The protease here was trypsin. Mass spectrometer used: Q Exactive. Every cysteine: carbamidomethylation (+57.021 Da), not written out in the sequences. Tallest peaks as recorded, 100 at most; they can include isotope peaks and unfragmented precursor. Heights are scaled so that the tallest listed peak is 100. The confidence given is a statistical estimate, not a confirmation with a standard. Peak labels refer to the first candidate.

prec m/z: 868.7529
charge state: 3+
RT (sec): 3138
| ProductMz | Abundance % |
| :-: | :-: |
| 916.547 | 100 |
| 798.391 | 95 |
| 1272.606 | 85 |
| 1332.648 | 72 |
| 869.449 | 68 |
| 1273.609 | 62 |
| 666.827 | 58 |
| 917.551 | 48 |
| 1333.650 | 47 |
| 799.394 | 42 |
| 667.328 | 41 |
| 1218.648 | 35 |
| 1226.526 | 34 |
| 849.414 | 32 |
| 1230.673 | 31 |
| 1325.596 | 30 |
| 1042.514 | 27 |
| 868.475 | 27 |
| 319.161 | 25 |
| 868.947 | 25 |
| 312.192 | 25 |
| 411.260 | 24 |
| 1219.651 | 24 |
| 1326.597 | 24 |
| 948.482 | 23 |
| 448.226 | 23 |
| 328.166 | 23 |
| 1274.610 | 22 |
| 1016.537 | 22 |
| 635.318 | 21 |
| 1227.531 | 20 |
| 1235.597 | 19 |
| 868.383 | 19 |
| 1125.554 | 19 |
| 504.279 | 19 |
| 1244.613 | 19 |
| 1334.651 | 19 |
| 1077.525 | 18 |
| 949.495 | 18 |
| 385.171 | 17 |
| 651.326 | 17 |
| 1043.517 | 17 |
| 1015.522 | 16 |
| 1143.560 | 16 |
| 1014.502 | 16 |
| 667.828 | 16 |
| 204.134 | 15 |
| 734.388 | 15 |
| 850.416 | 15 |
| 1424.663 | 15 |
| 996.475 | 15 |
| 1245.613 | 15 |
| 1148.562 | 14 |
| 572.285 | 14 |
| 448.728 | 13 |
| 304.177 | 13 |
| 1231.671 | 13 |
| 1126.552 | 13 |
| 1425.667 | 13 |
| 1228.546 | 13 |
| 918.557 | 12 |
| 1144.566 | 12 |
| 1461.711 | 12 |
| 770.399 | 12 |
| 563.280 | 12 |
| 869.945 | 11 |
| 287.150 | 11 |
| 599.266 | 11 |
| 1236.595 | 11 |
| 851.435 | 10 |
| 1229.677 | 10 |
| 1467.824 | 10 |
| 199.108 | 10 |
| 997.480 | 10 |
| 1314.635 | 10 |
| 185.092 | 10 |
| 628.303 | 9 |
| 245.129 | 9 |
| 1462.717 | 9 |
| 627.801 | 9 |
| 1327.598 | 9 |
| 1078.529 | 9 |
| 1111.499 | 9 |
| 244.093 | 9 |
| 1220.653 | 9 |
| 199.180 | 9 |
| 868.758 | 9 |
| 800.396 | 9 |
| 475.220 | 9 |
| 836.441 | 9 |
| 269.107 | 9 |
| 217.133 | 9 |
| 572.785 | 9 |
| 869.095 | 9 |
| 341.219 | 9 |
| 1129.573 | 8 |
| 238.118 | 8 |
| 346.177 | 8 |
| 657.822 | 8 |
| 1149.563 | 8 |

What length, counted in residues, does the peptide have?
23 amino acid residues.

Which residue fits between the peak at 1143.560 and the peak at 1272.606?
With a residue mass of 129.043, glutamate (E) matches the gap of 129.046.

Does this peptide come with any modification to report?
Yes, this peptide carries deamidation on N21.

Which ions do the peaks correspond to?
* 798.391 = b6
* 1272.606 = b10
* 1332.648 = y13
* 1273.609 = b10 iso1
* 666.827 = y13^2+
* 1333.650 = y13 iso1
* 799.394 = b6 iso1
* 667.328 = y13^2+ iso1
* 849.414 = y8
* 1042.514 = b8
* 319.161 = y3
* 948.482 = y9
* 448.226 = b7^2+
* 328.166 = internal PFT-18
* 1274.610 = b10 iso2
* 635.318 = y6
* 1235.597 = y12
* 1125.554 = b9-18
* 504.279 = y5
* 1244.613 = a10
* 1334.651 = y13 iso2
* 1077.525 = y10
* 949.495 = y9 iso1
* 385.171 = internal EPSA
* 651.326 = b5
* 1043.517 = b8 iso1
* 1143.560 = b9
* 667.828 = y13^2+ iso2
* 204.134 = y2
* 734.388 = y7
* 850.416 = y8 iso1
* 1245.613 = a10 iso1
* 1148.562 = y11
* 572.285 = b9^2+
* 448.728 = b7^2+ iso1
* 304.177 = b2
* 1126.552 = b9-18 iso1
* 1144.566 = b9 iso1
* 770.399 = a6
* 563.280 = b9-18^2+
* 287.150 = b2-17
* 599.266 = internal PSAEVD
* 1236.595 = y12 iso1
* 1314.635 = y13-18
* 185.092 = internal PS
* 628.303 = b10-18^2+ iso1
* 245.129 = internal FP
* 627.801 = b10-18^2+
* 1078.529 = y10 iso1
* 868.758 = prec^3+
* 800.396 = b6 iso2
* 475.220 = internal PFTE
* 217.133 = internal FP-28
* 572.785 = b9^2+ iso1
* 869.095 = prec^3+ iso1
* 346.177 = internal PFT
* 657.822 = y13-18^2+
* 1149.563 = y11 iso1

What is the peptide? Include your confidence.
FRPSYFPFTEPSAEVDVMGKN(deam)GK [high]